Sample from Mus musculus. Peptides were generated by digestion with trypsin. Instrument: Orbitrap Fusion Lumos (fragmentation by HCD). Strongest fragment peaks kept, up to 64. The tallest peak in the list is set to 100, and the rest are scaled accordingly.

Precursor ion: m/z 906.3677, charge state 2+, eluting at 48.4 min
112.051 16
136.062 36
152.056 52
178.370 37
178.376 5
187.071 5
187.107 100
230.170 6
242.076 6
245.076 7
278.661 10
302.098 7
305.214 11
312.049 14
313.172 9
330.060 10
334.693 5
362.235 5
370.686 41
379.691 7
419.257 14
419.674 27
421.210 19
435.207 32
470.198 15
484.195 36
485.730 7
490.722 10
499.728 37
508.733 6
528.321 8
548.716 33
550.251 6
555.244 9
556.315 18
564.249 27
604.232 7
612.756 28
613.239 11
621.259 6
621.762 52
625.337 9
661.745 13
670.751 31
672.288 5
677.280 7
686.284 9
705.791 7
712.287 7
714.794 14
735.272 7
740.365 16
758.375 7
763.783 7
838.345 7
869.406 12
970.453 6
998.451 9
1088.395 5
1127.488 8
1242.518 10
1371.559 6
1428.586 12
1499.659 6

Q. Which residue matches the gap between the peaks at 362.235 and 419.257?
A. The observed gap, 57.022, agrees with the residue mass of glycine (G), 57.021.

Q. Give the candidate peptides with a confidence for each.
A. (+304.21)-GGHS(+79.97)DEEEDEGVPA
Probability: 99%

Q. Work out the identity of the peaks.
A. 187.11 y2 +PA, 362.24 b1 +(+304.21)-G, 419.26 b2 +G, 556.32 b3 +H, 838.35 b5 +S(+79.97)D, 548.72 b7++ +EE, 613.24 b8++ +E, 670.75 b9++ +D, 735.27 b10++ +E, 763.78 b11++ +G, 625.34 b4-H3PO4, 740.37 b5-H3PO4, 869.41 b6-H3PO4, 998.45 b7-H3PO4, 499.73 b7-H3PO4++, 1127.49 b8-H3PO4, 564.25 b8-H3PO4++, 604.23 b8-H2O++, 1242.52 b9-H3PO4, 621.76 b9-H3PO4++, 661.75 b9-H2O++, 1371.56 b10-H3PO4, 686.28 b10-H3PO4++, 1428.59 b11-H3PO4, 714.79 b11-H3PO4++, 528.32 a3, 187.07 int EG, 245.08 int DE, 302.10 int DEG, 305.21 tag ion

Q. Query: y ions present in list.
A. y2.

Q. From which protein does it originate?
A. Golgi-specific brefeldin A-resistance guanine nucleotide exchange factor 1 (Gbf1, Q6DFZ1), residues 1474 to 1487.

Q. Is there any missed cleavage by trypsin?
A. Count: 0.

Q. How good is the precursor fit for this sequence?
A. Theoretical m/z 906.3682; mass error -0.6 ppm.